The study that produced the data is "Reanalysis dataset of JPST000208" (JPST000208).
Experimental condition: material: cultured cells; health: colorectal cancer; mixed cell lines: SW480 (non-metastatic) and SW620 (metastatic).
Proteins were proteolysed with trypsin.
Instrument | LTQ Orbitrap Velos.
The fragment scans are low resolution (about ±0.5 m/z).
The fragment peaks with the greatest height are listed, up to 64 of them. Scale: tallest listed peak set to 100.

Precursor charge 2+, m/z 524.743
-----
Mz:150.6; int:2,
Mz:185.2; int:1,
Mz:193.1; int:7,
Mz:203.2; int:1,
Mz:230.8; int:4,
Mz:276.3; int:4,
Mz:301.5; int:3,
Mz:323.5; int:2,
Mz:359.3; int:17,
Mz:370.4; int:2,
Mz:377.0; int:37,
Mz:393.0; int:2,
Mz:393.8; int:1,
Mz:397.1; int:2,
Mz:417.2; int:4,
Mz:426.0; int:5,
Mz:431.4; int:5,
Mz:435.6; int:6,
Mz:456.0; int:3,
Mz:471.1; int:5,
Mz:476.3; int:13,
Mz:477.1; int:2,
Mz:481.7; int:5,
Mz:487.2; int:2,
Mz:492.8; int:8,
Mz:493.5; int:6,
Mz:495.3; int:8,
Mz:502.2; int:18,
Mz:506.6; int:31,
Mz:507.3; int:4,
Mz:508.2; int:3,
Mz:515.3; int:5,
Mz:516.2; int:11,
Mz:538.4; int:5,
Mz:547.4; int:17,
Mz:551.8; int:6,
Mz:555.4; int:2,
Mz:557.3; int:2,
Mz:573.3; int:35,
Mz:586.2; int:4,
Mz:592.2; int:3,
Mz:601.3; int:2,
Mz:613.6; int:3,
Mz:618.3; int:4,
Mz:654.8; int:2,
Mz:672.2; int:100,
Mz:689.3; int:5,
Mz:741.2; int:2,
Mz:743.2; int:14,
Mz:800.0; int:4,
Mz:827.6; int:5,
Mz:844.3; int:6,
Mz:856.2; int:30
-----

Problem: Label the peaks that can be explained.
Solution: 193.1 = y2 | 377.0 = y4 | 476.3 = y5 | 547.4 = y6 | 618.3 = y7 | 689.3 = y8 | 502.2 = b5 | 573.3 = b6 | 672.2 = b7 | 743.2 = b8 | 856.2 = b9 | 359.3 = y4-H2O | 477.1 = y5 M+1

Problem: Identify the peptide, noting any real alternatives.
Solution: DDEAAAVALSS (near certain, 99%)

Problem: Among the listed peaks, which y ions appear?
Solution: y2, y4, y5, y6, y7 and y8.

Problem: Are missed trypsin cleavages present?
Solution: It has none.

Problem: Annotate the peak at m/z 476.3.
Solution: m/z 476.3 represents y5, namely the last 5 residues (VALSS), charge 1+.

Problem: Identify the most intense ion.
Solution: m/z: 672.2 | Ion: b7 | Description: the first 7 residues (DDEAAAV), charge 1+